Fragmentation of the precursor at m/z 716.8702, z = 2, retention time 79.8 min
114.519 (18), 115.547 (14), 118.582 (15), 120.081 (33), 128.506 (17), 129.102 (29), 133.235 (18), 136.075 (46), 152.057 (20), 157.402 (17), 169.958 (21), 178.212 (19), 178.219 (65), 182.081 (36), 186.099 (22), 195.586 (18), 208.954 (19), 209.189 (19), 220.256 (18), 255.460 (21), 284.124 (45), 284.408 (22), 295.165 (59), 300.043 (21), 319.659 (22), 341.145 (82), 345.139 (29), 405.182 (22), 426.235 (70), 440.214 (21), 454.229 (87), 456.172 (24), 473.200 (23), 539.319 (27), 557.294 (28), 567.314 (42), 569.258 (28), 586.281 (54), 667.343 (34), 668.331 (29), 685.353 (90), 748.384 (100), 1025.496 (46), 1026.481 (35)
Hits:
* QSEQLVPADGILY (0.99)
Calculated monoisotopic mass: 1431.7246 Da
Explained intensity: 56%
Bonds covered: 7 of 12
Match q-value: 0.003
Neutral mass: 1431.726 Da
Assignments:
- 136.08: imm. Y
- 182.08: y1
- 284.12: internal-PAD
- 295.17: y2
- 341.15: internal-PADG
- 345.14: b3
- 454.23: internal-PADGI
- 456.17: b4-NH3
- 473.20: b4
- 567.31: internal-PADGIL
- 569.26: b5-NH3
- 586.28: b5
- 667.34: b6-H2O
- 668.33: b6-NH3
- 685.35: b6
- 748.38: y7
- 1025.50: b10

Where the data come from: Species: Homo sapiens. Experimental condition: extract: HLA-I bound peptides (immunoprecipitation). The experiment did not involve protease digestion of the sample. Spectra were acquired by HCD fragmentation; the instrument was Orbitrap Fusion Lumos.